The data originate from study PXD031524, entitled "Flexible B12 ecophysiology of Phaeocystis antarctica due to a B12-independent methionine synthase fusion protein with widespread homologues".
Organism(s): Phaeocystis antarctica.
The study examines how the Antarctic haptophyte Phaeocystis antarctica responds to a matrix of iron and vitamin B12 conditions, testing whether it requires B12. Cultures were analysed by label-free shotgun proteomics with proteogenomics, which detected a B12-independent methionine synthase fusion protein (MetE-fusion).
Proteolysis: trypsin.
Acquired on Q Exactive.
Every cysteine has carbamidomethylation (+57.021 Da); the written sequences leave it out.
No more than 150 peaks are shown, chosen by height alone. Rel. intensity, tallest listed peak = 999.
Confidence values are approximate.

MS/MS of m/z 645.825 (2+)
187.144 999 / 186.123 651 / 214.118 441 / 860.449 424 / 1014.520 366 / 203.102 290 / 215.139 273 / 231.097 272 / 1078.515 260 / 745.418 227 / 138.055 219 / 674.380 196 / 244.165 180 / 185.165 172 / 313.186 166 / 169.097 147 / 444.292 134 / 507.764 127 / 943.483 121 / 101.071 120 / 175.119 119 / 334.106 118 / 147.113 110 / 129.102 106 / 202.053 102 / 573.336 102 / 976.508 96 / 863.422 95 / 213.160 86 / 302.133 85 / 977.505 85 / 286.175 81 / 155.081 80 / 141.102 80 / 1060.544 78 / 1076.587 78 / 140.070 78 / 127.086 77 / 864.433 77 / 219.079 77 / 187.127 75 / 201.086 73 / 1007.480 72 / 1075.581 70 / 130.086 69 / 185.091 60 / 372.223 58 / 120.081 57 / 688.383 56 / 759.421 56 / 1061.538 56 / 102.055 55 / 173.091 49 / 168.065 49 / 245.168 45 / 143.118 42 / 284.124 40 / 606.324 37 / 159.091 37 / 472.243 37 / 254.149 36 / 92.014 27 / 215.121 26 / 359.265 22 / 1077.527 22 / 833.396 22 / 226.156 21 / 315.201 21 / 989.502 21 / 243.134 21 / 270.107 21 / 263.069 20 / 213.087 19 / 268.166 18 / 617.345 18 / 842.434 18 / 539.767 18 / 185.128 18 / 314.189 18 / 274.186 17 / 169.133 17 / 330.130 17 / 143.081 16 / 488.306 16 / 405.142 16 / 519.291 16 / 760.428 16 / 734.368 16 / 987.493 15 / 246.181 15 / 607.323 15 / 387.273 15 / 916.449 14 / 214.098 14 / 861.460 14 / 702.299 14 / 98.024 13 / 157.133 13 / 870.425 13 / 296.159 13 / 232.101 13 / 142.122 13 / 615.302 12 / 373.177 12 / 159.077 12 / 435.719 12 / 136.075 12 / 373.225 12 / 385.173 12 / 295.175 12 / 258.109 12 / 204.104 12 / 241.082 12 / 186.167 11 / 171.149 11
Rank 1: TEAETAAEELVK
ID confidence: fairly high
Could also be: n/a
Molecular formula: C54H91N13O23
Cleavages seen: 9 of 11
Source protein: Uncharacterized protein (PANT1444_LOCUS8815, A0A7S0EL18)
Protein positions: 586-597
Protein's organism: Phaeocystis antarctica
Peak annotations: imm(E) at 102.055, y1-H2O at 129.102, y1-NH3 at 130.086, y1 at 147.113, a2 at 203.102, a2 iso1 at 204.104, b2-H2O at 213.087, b2 at 231.097, b2 iso1 at 232.101, y2 at 246.181, b3-H2O at 284.124, b3 at 302.133, y3 at 359.265, y4 at 488.306, y5 at 617.345, y6 at 688.383, y7 at 759.421, y7 iso1 at 760.428, y9 at 989.502, y10 at 1060.544, y10 iso1 at 1061.538